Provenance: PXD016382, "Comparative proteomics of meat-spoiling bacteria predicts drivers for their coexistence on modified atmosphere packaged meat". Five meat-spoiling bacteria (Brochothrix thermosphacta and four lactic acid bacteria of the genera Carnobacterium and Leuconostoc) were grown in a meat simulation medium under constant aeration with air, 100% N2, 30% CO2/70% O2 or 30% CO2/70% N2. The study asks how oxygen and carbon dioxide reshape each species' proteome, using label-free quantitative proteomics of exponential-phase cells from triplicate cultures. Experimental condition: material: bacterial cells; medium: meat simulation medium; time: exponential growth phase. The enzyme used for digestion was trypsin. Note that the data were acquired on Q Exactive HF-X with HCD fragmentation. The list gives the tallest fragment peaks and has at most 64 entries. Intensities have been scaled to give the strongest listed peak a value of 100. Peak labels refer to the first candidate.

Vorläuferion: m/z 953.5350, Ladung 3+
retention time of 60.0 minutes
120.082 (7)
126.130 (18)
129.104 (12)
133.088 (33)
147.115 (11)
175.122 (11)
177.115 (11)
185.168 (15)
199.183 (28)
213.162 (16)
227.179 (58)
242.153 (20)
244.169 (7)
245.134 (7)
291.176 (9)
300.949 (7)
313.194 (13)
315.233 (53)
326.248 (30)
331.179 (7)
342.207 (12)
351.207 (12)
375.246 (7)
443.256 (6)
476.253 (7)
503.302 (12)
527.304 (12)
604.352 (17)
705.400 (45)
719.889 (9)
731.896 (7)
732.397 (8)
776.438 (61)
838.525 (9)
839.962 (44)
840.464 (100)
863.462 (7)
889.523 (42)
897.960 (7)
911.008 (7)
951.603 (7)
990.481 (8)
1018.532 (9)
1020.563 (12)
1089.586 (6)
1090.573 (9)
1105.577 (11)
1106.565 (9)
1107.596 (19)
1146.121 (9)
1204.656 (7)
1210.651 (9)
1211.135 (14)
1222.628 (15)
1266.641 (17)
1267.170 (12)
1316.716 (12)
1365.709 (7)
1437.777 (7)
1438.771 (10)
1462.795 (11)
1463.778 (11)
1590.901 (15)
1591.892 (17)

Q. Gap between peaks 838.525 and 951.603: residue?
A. The residue matching the gap of 113.078 is leucine or isoleucine (L/I), residue mass 113.084.

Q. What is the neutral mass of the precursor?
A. Neutral mass = 3 × (m/z − 1.00728) = 2857.583 Da.

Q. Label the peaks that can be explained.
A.
175.122: y1
199.183: a2
227.179: b2
326.248: b3
342.207: VLE internal
375.246: y3
503.302: y4
604.352: y5
705.400: y6
776.438: y7
838.525: b8
889.523: y8
897.960: y16(2+)
911.008: b17-18(2+)
951.603: b9
1020.563: y9
1089.586: y10-18
1090.573: y10-17
1107.596: y10
1146.121: y21(2+)
1210.651: y22(2+)
1222.628: y11
1267.170: y23(2+)
1316.716: y24(2+)

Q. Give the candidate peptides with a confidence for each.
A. LLVLENGVIIKDESLDSMLATTQTVR
Match probability: 99%

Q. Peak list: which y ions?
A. y1, y3, y4, y5, y6, y7, y8, y9, y10, y11, y16, y21, y22, y23 and y24.

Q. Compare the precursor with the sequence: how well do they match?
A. Theoretical m/z 953.5230; mass error +12.6 ppm.